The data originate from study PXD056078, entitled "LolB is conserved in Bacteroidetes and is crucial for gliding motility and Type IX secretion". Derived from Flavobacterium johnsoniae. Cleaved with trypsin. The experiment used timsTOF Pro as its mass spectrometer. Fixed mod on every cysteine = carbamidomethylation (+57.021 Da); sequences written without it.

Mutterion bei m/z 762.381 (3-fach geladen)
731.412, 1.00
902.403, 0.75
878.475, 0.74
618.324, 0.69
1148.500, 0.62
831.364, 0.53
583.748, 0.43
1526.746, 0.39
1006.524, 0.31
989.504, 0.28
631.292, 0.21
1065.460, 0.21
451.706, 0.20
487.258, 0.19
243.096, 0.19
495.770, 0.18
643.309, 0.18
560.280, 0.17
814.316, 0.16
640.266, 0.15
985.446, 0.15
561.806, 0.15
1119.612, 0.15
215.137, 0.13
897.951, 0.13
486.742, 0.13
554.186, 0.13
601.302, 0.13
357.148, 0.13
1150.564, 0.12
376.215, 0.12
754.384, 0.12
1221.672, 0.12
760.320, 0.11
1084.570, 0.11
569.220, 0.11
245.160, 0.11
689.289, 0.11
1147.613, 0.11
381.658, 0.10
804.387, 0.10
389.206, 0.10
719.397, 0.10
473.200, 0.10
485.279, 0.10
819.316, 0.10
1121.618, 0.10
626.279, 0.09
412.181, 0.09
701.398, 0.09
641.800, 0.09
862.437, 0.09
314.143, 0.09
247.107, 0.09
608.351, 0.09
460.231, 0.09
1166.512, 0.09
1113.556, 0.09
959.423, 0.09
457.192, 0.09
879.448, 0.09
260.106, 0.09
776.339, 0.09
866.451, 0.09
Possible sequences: {"MQNVSEAAAYTLQFINQTQK": "99%"}
Modified residues: none
Molecular formula: C99H157N27O33S
Theoretical neutral mass: 2284.1158 Da
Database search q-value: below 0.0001
From protein: Helix-turn-helix domain-containing protein (SAMN05444388_108178, A0A1M5RKF6)
Taxon: Flavobacterium johnsoniae
Precursor neutral mass: 2284.121 Da
Residues the ladder does not order: M1-Q2, N3-E6, N16-Q17, T18-K20
Assignments: TL internal (215.14); b2 (260.11); y3 (376.22); y4-NH3 (487.26); y5-NH3 (601.30); y5 (618.32); b6 (689.29); y6 (731.41); y13-H2O++ (754.38); b7 (760.32); b8 (831.36); y7 (878.48); y16-H2O++ (897.95); b9 (902.40); y8-NH3 (989.50); y8 (1006.52); b10 (1065.46); y9 (1119.61); b11-H2O (1148.50); b11 (1166.51)